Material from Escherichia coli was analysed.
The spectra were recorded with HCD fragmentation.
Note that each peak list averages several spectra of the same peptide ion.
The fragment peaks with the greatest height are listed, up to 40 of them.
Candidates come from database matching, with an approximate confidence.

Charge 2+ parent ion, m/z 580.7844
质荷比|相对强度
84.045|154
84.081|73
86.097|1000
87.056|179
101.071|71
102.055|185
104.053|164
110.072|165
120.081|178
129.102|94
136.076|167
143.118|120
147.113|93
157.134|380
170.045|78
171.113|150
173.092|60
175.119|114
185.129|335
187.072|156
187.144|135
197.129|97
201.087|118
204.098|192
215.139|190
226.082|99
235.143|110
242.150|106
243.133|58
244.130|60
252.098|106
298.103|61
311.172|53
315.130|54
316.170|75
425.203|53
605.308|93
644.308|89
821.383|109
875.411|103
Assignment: ALMAQELAENA
Reliability: high, 90%
Mods: none
Stretches of unproven order: A1-L2, A4-E6, L7-E9, N10-A11
Ion assignments:
204.098 → y(2)
185.129 → b(2)
316.170 → b(3)
644.308 → b(6)
187.072 → y(2)-NH3
315.130 → y(3)-H2O
157.134 → a(2)
173.092 → internal AE-CO
201.087 → internal AE
215.139 → internal EL-CO
243.133 → internal EL
84.045 → E-H2O immonium
86.097 → L/I immonium
87.056 → N immonium
101.071 → Q immonium
102.055 → E immonium
104.053 → M immonium